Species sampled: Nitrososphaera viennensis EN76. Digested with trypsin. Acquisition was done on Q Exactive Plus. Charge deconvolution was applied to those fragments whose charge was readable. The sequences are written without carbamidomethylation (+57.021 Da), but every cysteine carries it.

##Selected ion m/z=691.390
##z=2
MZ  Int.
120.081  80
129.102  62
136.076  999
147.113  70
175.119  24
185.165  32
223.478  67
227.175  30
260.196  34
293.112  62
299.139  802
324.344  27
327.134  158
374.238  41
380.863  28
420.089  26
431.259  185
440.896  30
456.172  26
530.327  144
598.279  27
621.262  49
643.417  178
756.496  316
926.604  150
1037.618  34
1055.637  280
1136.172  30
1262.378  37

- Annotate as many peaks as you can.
  136.076 immonium Y
299.139 a_2
756.496 y_8
1055.637 y_11
431.259 y_5
643.417 y_7
327.134 b_2
926.604 y_10
530.327 y_6
147.113 y_1
129.102 y_1-H2O
293.112 int YE
374.238 y_4
1037.618 y_11-H2O
260.196 y_2
227.175 int IL
456.172 b_3

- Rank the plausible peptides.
  YYEGILIVGGGIK (99%)

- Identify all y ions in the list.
  y1, y2, y4, y5, y6, y7, y8, y10 and y11.

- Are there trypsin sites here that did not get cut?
  Zero.